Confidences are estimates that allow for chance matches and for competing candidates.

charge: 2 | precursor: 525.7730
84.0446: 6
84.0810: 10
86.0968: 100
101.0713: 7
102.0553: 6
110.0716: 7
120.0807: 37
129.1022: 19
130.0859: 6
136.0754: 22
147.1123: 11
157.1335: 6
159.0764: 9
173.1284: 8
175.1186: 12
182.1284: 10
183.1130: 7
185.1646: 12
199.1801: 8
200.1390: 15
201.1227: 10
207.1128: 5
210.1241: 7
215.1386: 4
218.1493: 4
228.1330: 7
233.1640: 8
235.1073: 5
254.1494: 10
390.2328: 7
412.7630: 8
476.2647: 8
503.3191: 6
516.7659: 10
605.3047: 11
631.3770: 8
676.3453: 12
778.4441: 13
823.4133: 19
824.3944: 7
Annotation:
* 175.1186 = y1 +R
* 476.2647 = y4 +LMG
* 605.3047 = y5 +E
* 676.3453 = y6 +A
* 823.4133 = y7 +F
* 228.1330 = b2 +QV
* 210.1241 = b2-H2O
* 101.0713 = a1
* 200.1390 = a2
* 516.7659 = parent-H2O²⁺
* 84.0446 = imm E-H2O
* 86.0968 = imm L/I
* 102.0553 = imm E
* 120.0807 = imm F
Assignment: QVFAELMGR
Match probability: 99%
Modified residues: none
Molecular formula: C46H75N13O13S
Error: -1.3 ppm
Intensity explained: 53%
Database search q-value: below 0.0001
Neutral mass: 1049.531 Da

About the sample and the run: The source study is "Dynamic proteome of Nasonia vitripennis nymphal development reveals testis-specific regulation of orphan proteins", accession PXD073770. organism=Nasonia vitripennis. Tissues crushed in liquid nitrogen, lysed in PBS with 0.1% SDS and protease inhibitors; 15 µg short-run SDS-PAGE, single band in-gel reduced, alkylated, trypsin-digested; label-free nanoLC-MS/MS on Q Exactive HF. The protease here was trypsin. For these measurements the instrument was Q Exactive HF.